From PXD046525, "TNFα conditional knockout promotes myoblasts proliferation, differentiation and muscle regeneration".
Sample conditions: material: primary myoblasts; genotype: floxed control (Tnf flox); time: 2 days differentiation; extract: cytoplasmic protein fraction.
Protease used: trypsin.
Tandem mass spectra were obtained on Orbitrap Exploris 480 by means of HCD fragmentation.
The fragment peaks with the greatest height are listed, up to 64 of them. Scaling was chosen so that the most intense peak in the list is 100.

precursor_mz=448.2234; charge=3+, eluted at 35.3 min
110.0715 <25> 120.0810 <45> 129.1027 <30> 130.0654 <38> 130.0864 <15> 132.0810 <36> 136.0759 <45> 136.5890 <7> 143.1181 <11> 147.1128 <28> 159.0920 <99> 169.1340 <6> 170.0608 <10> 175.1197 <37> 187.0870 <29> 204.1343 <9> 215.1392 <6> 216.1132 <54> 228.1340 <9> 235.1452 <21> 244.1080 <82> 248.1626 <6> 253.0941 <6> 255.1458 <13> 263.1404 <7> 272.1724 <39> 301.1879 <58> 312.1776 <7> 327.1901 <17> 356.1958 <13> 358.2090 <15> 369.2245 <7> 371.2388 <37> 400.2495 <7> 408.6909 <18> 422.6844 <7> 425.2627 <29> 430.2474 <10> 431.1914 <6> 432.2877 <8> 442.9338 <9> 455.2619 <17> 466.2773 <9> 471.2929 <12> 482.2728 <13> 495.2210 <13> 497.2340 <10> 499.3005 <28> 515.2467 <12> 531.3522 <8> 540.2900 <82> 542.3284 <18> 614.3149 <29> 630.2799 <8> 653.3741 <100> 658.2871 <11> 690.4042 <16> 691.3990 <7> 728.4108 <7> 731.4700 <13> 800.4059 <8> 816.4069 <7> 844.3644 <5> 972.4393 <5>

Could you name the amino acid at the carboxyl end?
R, that is, arginine.

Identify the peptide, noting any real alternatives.
IEHDYWQVPR
Est. probability: 0.99
Competing matches: n/a

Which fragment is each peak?
110.07 (immonium H) | 136.08 (immonium Y) | 136.59 (y2(2+)) | 159.09 (immonium W) | 175.12 (y1) | 215.14 (a2) | 255.15 (y2-NH3) | 272.17 (y2) | 371.24 (y3) | 422.68 (b6(2+)) | 482.27 (y4-NH3) | 495.22 (b4) | 499.30 (y4) | 658.29 (b5) | 844.36 (b6) | 972.44 (b7)